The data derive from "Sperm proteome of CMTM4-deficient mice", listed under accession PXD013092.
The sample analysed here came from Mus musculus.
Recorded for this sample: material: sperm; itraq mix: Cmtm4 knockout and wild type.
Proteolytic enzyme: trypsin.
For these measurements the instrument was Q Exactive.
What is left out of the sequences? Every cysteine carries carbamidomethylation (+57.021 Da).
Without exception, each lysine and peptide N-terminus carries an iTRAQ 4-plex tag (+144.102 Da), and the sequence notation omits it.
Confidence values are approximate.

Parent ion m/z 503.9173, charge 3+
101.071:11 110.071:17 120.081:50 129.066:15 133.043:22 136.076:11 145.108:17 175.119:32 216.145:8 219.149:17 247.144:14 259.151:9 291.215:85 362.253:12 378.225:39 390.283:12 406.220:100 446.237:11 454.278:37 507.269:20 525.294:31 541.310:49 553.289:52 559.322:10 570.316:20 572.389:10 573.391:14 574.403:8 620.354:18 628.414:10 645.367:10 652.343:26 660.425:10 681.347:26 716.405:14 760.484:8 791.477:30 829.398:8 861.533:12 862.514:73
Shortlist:
1. GGFFQCQSYK - 0.99
Mods: only the fixed ones; Formula: C63[13C]6H100N16[15N]2O18S; Calculated mass: 1508.7326 Da; Share of listed intensity explained: 59%; Backbone bonds with an ion: 7 of 9; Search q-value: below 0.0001; Neutral mass: 1508.730 Da; Order not shown by the fragments: G1-G2, C6-Q7
Ion assignments:
406.220 b_3
291.215 y_1
553.289 b_4
120.081 imm F
541.310 y_3
378.225 a_3
454.278 y_2
525.294 a_4
681.347 b_5
652.343 y_4-NH3
133.043 imm C(cam)
145.108 tag ion
136.076 imm Y
101.071 imm Q
259.151 b_2
829.398 y_5